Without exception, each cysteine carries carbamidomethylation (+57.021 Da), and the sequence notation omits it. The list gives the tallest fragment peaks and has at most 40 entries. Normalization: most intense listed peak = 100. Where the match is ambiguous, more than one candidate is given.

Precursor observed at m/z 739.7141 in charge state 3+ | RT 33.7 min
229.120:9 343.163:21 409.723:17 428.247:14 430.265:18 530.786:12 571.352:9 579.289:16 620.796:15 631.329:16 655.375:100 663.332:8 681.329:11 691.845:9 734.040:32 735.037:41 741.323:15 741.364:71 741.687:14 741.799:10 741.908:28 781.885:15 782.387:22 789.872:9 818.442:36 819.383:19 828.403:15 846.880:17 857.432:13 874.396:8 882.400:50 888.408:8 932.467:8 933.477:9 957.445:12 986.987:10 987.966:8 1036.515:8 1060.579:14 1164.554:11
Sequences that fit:
  RFDYVFETVNKYPGAPSVK (prob. 90%)
Molecular formula: C104H153N25O29
Theoretical neutral mass: 2216.1266 Da
Mass error: -2.8 ppm
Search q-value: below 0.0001
Observed mass: 2216.120 Da
Residues the ladder does not order: R1-V5, T8-V9, N10-K11, P13-A15, P16-K19
Fragment ions: [(409.72, "y8 2+"), (430.27, "y4"), (530.79, "y10 2+"), (579.29, "b9 2+"), (655.38, "y7"), (663.33, "b5-H2O"), (681.33, "b5"), (691.85, "b11-NH3 2+"), (734.04, "prec-NH3 3+"), (781.89, "b12 2+"), (782.39, "b12 2+ isotope"), (818.44, "y8"), (828.40, "b6"), (957.45, "b7"), (1060.58, "y10")]

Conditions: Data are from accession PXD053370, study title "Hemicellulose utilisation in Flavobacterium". The analysed material came from Flavobacterium sp. F52. Experimental condition: material: whole cells; medium: minimal A medium with glucose. Digestion protease: trypsin. The peptides were measured on Orbitrap Fusion.